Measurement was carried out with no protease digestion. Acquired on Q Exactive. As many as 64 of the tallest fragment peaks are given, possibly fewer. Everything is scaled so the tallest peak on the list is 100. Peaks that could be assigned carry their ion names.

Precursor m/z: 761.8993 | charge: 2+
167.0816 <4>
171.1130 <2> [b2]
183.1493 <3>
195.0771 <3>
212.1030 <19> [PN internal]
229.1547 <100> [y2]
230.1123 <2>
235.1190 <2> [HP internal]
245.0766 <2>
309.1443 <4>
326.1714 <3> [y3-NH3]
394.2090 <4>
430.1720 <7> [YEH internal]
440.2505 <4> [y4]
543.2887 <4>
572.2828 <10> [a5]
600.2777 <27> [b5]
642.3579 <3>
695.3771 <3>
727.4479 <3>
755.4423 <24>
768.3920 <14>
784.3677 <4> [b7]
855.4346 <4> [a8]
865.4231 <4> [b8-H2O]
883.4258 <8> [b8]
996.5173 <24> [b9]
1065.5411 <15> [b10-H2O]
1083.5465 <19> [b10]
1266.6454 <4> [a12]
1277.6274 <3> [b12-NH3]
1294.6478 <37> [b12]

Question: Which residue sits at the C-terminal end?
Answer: Leucine or isoleucine, symbol L/I.

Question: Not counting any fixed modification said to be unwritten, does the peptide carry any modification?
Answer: The answer is no.

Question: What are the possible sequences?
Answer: AVYEHPSVLSPNPL (confidence 0.99)

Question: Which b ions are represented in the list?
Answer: b2, b5, b7, b8, b9, b10 and b12.

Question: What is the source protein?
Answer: Biotinidase (Btd, Q8CIF4, Mus musculus), residues 38 to 51.

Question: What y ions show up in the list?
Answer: y2 and y4.

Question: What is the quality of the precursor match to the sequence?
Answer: The error is +0.9 ppm relative to the theoretical m/z of 761.8986.